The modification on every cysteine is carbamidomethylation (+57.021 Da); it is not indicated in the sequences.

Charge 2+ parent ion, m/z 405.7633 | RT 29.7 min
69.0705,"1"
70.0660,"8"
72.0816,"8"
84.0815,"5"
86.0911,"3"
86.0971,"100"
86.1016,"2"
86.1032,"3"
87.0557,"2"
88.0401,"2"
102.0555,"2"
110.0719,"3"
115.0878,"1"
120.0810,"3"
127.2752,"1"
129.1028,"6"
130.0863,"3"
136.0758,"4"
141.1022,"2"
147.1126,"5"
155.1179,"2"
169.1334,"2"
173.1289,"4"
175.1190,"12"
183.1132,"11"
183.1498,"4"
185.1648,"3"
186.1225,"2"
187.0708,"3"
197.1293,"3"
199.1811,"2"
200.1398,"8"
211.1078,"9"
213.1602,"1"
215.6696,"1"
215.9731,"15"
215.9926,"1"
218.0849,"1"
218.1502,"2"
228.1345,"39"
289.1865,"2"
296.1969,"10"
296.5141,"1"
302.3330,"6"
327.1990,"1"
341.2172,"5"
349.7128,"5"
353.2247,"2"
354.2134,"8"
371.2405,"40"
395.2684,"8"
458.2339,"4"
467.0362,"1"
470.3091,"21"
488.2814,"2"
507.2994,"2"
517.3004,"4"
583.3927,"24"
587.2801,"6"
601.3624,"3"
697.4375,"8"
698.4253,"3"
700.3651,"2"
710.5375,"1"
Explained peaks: 175.1190 y1, 371.2405 y3, 470.3091 y4, 583.3927 y5, 697.4375 y6, 228.1345 b2, 341.2172 b3, 354.2134 y3-NH3, 211.1078 b2-NH3, 200.1398 a2, 169.1334 int(VP-CO), 185.1648 int(LV-CO), 197.1293 int(VP), 213.1602 int(LV), 296.1969 int(VPV), 70.0660 imm P, 72.0816 imm V, 86.0971 imm L/I, 87.0557 imm N
Possible sequences:
  LNLVPVR (0.50)
  LNIVPVR (0.50)
The sequence fits with Ile and with Leu.
Neutral mass: 809.512 Da
Further peaks fit a co-eluting peptide: SRVDELIDAAK (3+), giving 147.1126 y1, 218.1502 y2, 289.1865 y3, 458.2339 b4, 517.3004 y5, 587.2801 b5, 700.3651 b6

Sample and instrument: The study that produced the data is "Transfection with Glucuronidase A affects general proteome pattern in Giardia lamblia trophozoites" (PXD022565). Organism: Giardia duodenalis assemblage B. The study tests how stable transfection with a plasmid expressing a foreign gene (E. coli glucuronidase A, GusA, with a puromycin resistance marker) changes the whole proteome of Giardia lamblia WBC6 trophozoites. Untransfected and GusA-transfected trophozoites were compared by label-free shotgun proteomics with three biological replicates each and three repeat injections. Experimental condition: strain: WBC6; material: trophozoites; genotype: wild type (untransfected); medium: modified TYI-S-33. The proteins had been digested by trypsin. Peptides were fragmented with HCD and the spectra were recorded on Q Exactive HF.